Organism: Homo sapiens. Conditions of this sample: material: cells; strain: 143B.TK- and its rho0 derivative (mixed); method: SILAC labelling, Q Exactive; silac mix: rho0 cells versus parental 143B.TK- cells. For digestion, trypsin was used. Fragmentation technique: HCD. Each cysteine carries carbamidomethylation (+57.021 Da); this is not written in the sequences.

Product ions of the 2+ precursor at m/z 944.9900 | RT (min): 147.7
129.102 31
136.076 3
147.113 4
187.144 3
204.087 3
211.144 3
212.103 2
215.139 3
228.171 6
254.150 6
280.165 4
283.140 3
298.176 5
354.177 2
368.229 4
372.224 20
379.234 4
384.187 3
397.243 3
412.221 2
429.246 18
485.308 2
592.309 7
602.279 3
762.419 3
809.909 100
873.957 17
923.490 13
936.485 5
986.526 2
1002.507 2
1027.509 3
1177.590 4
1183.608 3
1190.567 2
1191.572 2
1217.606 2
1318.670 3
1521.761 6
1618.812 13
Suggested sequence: (carb)-VKPPEGYDVVAVYPNAK (confidence 0.90)
Matched intensity: 69%
Species: Homo sapiens
Precursor neutral mass: 1887.965 Da
Residues whose order the peaks leave open: P4-V10, A11-V12, P14-A16
Annotation:
129.102 → y1-H2O+
136.076 → Imm-Y
147.113 → y1+
212.103 → internal-PN
254.150 → b2-NH3+
283.140 → internal-PNA
368.229 → b3+
412.221 → y4-NH3+
429.246 → y4+
592.309 → y5+
762.419 → y7+
809.909 → y15++
873.957 → y16++
936.485 → precursor-NH3++
1521.761 → y14+
1618.812 → y15+